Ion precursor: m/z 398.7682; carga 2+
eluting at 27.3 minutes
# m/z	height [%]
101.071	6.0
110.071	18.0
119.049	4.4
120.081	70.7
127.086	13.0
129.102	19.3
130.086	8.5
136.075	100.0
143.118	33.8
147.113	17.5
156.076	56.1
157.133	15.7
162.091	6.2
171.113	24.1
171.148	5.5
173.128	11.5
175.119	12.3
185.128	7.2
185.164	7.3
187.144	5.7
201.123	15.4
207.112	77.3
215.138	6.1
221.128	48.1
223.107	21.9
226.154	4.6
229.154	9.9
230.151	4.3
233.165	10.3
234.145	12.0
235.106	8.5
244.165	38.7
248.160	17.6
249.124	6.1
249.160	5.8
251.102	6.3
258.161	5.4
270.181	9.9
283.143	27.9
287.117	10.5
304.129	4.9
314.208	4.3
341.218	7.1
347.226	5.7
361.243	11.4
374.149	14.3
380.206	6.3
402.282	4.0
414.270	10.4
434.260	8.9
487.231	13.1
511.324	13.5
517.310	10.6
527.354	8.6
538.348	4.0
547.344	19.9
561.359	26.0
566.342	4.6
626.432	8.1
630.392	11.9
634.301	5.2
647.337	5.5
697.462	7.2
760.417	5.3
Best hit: VAVIGIPK
Posterior probability: 0.98
Modified residues: none | Molecular formula: C38H69N9O9 | Theoretical neutral mass: 795.5218 Da | Error: +0.0 ppm | Bonds covered: 6 of 7 | Precursor neutral mass: 795.522 Da | Residues the ladder does not order: G5-I6
Marked peaks: y1-H2O 129.102; y1-NH3 130.086; a2 143.118; y1 147.113; b2 171.113; y2-H2O 226.154; y2 244.165; b3 270.181; y4 414.270; y5 527.354; y7 697.462

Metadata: Source species: Arabidopsis thaliana. Sample details: material: anthers; time: flower stage 12-15; genotype: QQS overexpression (35S:QQS-GFP); extract: anti-GFP immunoprecipitation. Proteolysis: trypsin. The instrument was LTQ, and the fragmentation method was HCD.